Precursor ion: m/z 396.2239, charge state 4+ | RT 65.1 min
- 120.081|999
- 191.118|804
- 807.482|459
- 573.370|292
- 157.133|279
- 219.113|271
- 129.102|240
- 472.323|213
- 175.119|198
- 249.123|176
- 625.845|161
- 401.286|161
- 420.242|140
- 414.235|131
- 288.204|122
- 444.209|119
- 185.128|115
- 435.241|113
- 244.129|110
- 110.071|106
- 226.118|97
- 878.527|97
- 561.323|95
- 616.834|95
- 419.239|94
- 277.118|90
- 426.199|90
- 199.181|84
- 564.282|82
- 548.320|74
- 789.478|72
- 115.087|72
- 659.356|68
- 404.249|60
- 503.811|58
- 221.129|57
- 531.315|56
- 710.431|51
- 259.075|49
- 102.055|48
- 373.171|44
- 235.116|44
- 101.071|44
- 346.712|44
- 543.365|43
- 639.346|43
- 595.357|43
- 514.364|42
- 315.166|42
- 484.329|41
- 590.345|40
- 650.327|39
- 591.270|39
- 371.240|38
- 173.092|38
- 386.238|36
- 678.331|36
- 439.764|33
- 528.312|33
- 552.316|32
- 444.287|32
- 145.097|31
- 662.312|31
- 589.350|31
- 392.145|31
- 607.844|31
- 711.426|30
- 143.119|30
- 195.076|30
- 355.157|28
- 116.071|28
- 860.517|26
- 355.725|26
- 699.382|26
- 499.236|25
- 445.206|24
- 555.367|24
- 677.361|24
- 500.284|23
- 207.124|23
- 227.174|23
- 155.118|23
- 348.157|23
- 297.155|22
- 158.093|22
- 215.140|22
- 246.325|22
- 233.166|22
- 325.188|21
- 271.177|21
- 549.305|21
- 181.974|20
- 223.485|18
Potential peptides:
1. IAFEDKAPHTALLR: fair, 65%
2. LAFEDKAPHTALLR: speculative, 30%
Observed mass: 1580.866 Da
Annotation for the first candidate: 102.055 immonium E | 110.071 immonium H | 120.081 immonium F | 145.097 TA-CO internal | 157.133 a2 | 158.093 y1-NH3 | 173.092 TA internal | 175.119 y1 | 185.128 b2 | 191.118 AF-CO internal | 199.181 LL-CO internal | 219.113 AF internal | 227.174 LL internal | 244.129 DK internal | 249.123 FE-CO internal | 271.177 y2-NH3 | 277.118 FE internal | 288.204 y2 | 315.166 DKA internal | 346.712 y6-H2O++ | 348.157 AFE internal | 373.171 EDK internal | 392.145 FED internal | 401.286 y3 | 404.249 y7++ | 439.764 y8++ | 444.209 EDKA internal | 472.323 y4 | 503.811 y9++ | 552.316 y10-H2O++ | 555.367 y5-H2O | 561.323 y10++ | 573.370 y5 | 616.834 y11-H2O++ | 625.845 y11++ | 699.382 y12++ | 710.431 y6 | 789.478 y7-H2O | 807.482 y7 | 860.517 y8-H2O | 878.527 y8

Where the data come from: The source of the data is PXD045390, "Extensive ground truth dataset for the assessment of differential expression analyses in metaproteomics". For digestion, trypsin was used. Instrument: Orbitrap Exploris 480 (fragmentation by HCD).